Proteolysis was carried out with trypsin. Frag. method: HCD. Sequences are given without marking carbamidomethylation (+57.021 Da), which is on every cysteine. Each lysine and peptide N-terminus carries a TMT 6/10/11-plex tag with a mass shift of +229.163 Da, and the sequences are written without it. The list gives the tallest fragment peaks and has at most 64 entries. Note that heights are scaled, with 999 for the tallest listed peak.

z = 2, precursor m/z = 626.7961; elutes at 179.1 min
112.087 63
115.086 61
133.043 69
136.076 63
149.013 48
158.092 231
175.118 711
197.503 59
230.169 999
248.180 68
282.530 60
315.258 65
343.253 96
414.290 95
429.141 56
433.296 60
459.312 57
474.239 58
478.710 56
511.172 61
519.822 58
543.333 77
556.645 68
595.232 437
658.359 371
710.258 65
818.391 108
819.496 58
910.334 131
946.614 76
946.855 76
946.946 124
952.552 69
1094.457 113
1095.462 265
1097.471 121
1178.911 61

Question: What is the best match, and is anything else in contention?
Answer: LAEDCMER (prob. 99%)

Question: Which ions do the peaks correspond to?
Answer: 112.087 = immonium R-NH3; 133.043 = immonium C(cam); 158.092 = y1-NH3; 175.118 = y1; 230.169 = whole tag; 315.258 = a1; 343.253 = b1; 414.290 = b2; 543.333 = b3; 595.232 = y4; 658.359 = b4; 710.258 = y5; 818.391 = b5; 910.334 = y7

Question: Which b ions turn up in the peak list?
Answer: b1, b2, b3, b4 and b5.